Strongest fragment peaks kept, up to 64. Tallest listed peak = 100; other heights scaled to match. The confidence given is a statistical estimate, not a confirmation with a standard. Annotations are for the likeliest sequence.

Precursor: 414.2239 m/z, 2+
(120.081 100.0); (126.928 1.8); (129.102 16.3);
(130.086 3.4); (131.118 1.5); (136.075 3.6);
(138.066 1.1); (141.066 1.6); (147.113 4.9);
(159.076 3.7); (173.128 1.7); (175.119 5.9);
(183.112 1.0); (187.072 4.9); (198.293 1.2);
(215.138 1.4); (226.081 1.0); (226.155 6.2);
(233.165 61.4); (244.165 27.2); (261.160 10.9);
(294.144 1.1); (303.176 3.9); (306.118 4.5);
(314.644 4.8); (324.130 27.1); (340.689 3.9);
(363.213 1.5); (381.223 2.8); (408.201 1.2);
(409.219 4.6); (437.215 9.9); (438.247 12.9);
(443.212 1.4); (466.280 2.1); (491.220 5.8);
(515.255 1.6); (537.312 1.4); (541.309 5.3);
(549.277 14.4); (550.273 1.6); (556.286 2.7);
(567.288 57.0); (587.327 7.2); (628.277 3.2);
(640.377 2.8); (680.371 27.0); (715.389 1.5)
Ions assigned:
- 120.081: Imm-F
- 129.102: y1-18
- 130.086: y1-17
- 147.113: y1
- 159.076: int. EG-28
- 187.072: int. EG
- 226.155: y2-18
- 233.165: a2
- 244.165: y2
- 261.160: b2
- 306.118: int. EGH-18
- 324.130: int. EGH
- 340.689: y6(2+)
- 363.213: y3-18
- 381.223: y3
- 437.215: int. LEGH
- 438.247: y4
- 549.277: y5-18
- 567.288: y5
- 680.371: y6
Possible identities:
- FLEGHPK 0.99
Modifications: none
Elemental formula: C39H58N10O10
Monoisotopic mass: 826.4337 Da
Share of listed intensity explained: 84%
Cleavages seen: 6 of 6
Neutral mass: 826.433 Da

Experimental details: The digesting enzyme was trypsin. Fragmentation: HCD.